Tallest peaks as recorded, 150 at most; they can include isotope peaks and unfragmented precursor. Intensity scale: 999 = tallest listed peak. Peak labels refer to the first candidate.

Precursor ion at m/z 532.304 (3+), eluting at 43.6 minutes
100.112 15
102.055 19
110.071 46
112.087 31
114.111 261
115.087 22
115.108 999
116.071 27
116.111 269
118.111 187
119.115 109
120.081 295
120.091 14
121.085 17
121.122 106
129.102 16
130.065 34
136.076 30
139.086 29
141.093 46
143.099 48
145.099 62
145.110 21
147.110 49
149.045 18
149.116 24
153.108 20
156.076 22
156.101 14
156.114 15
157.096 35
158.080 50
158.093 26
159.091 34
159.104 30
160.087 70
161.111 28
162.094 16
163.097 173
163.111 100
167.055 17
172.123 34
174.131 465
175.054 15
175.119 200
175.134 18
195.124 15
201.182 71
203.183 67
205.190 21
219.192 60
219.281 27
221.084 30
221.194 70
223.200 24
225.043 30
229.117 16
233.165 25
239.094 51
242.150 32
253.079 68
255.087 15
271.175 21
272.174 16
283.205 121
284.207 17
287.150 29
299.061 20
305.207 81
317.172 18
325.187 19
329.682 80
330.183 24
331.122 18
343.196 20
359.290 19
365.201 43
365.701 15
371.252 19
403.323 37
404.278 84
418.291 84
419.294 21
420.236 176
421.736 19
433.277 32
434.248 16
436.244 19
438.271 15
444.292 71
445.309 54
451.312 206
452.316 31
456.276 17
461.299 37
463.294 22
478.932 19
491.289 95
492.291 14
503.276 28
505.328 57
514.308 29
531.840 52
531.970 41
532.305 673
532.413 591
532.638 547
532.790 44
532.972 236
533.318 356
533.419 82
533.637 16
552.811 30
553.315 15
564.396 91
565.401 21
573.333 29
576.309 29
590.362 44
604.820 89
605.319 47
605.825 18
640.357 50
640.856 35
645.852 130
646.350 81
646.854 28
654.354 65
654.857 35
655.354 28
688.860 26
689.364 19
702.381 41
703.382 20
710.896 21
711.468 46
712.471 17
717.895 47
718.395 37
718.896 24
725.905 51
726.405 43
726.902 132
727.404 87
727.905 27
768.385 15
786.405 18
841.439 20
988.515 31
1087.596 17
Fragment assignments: immonium E (102.055), immonium R-NH3 (112.087), reporter (114.111), reporter (115.108), reporter (116.111), reporter (118.111), reporter (119.115), reporter (121.122), y1-NH3 (158.093), immonium W (159.091), y1 (175.119), y2-NH3 (271.175), y4 (444.292), a1 (463.294), b1 (491.289), b1 M+1 (492.291), y8(2+) (503.276), prec(3+) (532.305), prec(3+) M+1 (532.638), prec(3+) M+2 (532.972), y9(2+) (552.811), y9(2+) M+1 (553.315), y5 (573.333), b6(2+) (576.309), b2 (590.362), b7(2+) (604.820), b7(2+) M+1 (605.319), b7(2+) M+2 (605.825), b8(2+) (654.354), b8(2+) M+1 (654.857), b8(2+) M+2 (655.354), y6 (702.381), y6 M+1 (703.382), b9(2+) (710.896), y8-NH3 (988.515), y9-NH3 (1087.596)
Peptide call: (itraq8)-WVFREEGVLR
Probability correct: 0.99
Molecular formula: C67[13C]7H115N20[15N]O18
Backbone bonds with an ion: 8 of 9
Precursor neutral mass: 1593.890 Da
Stretches of unproven order: F3-R4

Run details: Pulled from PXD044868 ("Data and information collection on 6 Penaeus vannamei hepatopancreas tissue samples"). The sample analysed here came from Penaeus vannamei. Sample conditions: material: hepatopancreas; treatment: white spot syndrome virus infection; time: 12 h post infection. The proteins underwent trypsin digestion. Acquisition was done on Q Exactive HF.